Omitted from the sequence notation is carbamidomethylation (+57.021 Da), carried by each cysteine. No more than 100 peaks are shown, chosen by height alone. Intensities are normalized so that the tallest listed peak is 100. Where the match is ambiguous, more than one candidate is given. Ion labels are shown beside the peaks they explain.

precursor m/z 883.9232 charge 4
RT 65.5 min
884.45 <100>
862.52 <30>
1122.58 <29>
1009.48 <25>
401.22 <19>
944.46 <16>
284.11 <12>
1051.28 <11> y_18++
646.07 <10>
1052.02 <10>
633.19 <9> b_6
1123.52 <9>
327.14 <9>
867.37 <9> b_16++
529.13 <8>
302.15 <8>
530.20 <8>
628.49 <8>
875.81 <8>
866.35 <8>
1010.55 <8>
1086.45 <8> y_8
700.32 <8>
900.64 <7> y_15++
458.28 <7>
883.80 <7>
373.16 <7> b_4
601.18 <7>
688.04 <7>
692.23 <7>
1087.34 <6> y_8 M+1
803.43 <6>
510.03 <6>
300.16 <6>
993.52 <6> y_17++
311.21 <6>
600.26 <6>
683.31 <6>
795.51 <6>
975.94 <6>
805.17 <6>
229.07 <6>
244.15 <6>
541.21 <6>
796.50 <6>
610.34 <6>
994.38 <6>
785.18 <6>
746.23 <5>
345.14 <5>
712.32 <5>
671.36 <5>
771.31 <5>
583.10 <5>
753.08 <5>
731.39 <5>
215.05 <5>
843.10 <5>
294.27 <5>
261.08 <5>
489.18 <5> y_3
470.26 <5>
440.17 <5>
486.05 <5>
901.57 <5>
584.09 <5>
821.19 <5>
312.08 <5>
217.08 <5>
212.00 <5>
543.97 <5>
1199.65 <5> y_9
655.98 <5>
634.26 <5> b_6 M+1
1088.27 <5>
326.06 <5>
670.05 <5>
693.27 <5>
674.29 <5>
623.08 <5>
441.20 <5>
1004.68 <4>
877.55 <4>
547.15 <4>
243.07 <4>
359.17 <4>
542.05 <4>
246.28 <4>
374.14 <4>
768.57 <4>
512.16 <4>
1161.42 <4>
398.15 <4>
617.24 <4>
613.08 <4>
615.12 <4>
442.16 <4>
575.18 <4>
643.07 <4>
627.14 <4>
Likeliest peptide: IGSDIFLCTPDNVDVSGTISELISEDEHQRW
Match confidence: fairly high
Molecular formula: C152H234N40O55S
Bond coverage: 8 of 30
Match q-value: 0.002
Species: Bacillus subtilis

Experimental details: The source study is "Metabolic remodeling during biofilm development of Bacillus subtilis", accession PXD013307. Source species: Bacillus subtilis subsp. subtilis NCIB 3610 = ATCC 6051 = DSM 10. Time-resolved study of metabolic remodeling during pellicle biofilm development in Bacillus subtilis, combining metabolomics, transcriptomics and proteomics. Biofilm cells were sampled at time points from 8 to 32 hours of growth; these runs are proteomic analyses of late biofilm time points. Conditions of this sample: strain: NCIB 3610; material: pellicle biofilm cells; time: 28 h. Protease used: trypsin. Fragmented by HCD. Fragments were measured at unit resolution, so match them within 0.5 m/z.